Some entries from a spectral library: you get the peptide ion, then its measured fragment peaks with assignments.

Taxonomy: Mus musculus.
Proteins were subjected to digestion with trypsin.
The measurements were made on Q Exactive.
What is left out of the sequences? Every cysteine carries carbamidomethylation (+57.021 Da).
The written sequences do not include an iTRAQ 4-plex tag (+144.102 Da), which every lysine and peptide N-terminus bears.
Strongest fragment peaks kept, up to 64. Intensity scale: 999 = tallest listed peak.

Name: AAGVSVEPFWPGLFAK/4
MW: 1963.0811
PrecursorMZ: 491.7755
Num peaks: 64
102.055 58 E immonium
110.071 29
120.081 396 F immonium
130.065 64
136.076 81
145.108 118 cleaved tag
155.081 60 int(PG)
159.092 279 W immonium
163.120 22
170.060 22
173.129 74
175.119 41
183.113 22
188.151 23 a1
201.123 40
216.146 41 b1
217.134 107 int(PF-CO)
228.182 42
232.141 21
245.128 93 int(PF)
268.165 36 int(PGL)
291.215 999 y1
292.177 39
306.159 22
341.160 27 int(WPG)
344.205 120 b3
347.228 22
348.236 26
362.252 239 y2
374.215 43
378.247 181
379.210 77
388.232 24
390.284 32
404.209 32
404.299 92
406.207 27
415.280 50 a4
431.208 32 int(PFW)
443.274 111 b4
447.303 32
464.299 77
473.320 84
474.287 46
487.300 43
503.277 47
509.321 155 y3
512.295 250 b5-H2O
516.285 27
517.384 52
530.306 167 b5
556.320 29
557.326 33
572.299 23
611.363 77 b6-H2O
622.404 25 y4
626.327 34
629.374 35 b6
643.338 49
647.329 21
648.333 28
679.428 47 y5
758.417 88 b7
776.479 179 y6
Match confidence: 0.99